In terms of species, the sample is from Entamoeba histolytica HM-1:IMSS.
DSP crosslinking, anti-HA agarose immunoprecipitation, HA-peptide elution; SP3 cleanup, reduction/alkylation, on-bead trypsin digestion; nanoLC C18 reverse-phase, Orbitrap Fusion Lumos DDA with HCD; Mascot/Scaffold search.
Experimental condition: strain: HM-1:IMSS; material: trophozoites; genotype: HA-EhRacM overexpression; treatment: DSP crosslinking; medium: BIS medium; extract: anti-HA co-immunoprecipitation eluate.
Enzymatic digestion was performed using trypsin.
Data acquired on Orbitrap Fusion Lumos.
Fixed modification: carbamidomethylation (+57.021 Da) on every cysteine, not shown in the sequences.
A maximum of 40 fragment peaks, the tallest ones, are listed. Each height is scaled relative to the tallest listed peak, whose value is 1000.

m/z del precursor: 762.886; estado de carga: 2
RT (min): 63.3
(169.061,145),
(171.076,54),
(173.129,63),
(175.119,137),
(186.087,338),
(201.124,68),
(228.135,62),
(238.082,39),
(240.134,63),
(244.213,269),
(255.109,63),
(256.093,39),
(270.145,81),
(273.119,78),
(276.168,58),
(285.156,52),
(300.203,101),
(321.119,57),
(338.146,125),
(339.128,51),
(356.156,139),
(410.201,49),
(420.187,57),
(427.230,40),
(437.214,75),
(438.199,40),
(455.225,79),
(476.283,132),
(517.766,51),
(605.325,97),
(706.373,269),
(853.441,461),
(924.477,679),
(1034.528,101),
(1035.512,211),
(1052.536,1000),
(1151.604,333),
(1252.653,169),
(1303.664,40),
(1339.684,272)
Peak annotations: 175.119 (y1) | 276.168 (y2) | 476.283 (y4) | 605.325 (y5) | 706.373 (y6) | 853.441 (y7) | 924.477 (y8) | 1052.536 (y9) | 1151.604 (y10) | 1252.653 (y11) | 1339.684 (y12) | 186.087 (b2) | 273.119 (b3) | 1034.528 (y9-H2O) | 1035.512 (y9-NH3) | 517.766 (y9-H2O++) | 169.061 (b2-NH3) | 255.109 (b3-H2O) | 256.093 (b3-NH3) | 356.156 (b4-H2O) | 455.225 (b5-H2O) | 173.129 (int TV-CO) | 201.124 (int TV) | 228.135 (int VQ)
Rank 1: GQSTVQAFTESITR (confidence 99%)
Molecular formula: C64H105N19O24
Matched intensity: 81%
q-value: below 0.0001
Order not shown by the fragments: G1-Q2, S11-I12